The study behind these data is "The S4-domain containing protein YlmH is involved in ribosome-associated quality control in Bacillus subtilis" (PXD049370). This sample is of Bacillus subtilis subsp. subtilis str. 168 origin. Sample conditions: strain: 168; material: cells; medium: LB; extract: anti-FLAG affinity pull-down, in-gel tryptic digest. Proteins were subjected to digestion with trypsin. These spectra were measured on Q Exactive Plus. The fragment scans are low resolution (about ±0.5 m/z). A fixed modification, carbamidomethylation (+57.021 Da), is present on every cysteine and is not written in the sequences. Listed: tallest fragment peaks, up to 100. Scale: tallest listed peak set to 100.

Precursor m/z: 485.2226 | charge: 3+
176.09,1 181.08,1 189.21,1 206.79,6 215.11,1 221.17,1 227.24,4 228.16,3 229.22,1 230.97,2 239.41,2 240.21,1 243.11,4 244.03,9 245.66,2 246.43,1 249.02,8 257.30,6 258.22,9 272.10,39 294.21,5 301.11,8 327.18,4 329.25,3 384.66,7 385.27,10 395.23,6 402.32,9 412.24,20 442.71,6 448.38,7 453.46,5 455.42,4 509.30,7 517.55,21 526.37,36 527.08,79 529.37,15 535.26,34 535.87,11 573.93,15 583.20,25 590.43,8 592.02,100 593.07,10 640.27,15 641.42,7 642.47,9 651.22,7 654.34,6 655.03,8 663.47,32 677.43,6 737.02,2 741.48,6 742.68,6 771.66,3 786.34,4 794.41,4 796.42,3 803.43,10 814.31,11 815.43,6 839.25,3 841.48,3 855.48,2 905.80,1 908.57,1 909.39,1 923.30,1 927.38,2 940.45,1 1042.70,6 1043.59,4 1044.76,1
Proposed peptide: [-17.0265]-QCLEHYLDHQK (very strong, 99%)
Formula: C63H92N18O20S
Calculated mass: 1452.6456 Da
Taxon: Bacillus subtilis
Order taken from the database: Q1-C2
Interpreted peaks: 592.02 (y9²⁺); 527.08 (y4); 272.10 (b2); 526.37 (y8-H2O²⁺); 535.26 (y8²⁺); 412.24 (y3); 640.27 (y5); 814.31 (b6); 803.43 (y6); 385.27 (b3); 244.03 (a2); 402.32 (y6²⁺); 590.43 (b9²⁺); 651.22 (b5); 509.30 (y4-H2O); 641.42 (y5 13C); 815.43 (b6 13C); 206.79 (y3²⁺); 654.34 (b10²⁺); 927.38 (b7); 940.45 (y7)